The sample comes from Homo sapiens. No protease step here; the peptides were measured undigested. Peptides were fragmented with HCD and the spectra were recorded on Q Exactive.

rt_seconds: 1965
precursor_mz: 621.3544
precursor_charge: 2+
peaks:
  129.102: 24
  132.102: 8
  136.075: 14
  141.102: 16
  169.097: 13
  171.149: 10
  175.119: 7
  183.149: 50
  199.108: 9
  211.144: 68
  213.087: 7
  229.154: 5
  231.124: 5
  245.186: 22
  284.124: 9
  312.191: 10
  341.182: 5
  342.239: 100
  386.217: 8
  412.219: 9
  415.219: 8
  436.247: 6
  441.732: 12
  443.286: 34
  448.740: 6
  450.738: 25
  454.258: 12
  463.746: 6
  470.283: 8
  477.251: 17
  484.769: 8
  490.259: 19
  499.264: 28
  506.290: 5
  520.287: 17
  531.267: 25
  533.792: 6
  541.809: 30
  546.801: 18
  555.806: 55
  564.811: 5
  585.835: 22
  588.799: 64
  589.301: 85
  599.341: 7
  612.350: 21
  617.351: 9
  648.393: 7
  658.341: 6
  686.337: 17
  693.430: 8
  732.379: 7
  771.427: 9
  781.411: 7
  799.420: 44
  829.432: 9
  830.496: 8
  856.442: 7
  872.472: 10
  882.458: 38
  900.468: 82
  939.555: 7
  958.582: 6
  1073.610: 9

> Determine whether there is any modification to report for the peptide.
No, there is none to report.

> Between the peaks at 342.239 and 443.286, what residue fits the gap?
Gap: 101.047 | Match: threonine (T) | Residue mass: 101.048

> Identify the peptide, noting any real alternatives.
#1 APDKHHITPLL (almost certain)

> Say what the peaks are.
ion	m/z
y1+	132.102
a2+	141.102
b2+	169.097
internal PL-CO	183.149
internal TP	199.108
internal PL	211.144
internal PD	213.087
y2+	245.186
b3+	284.124
internal ITP	312.191
internal PDK	341.182
y3+	342.239
b4+	412.219
b8-H2O++	441.732
y4+	443.286
b8++	450.738
b9-H2O++	490.259
b9++	499.264
b5-H2O+	531.267
b10-H2O++	546.801
b10++	555.806
y10++	585.835
p-H2O++	612.350
a6+	658.341
b6+	686.337
y6+	693.430
a7+	771.427
b7-H2O+	781.411
b7+	799.420
a8+	872.472
b8-H2O+	882.458
b8+	900.468
y8+	958.582
y9+	1073.610

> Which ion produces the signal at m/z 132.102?
Peak at m/z 132.102, assigned y1+: the last residue (L), charge 1+.

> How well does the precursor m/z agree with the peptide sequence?
The theoretical m/z is 621.3537, which gives an error of +1.2 ppm.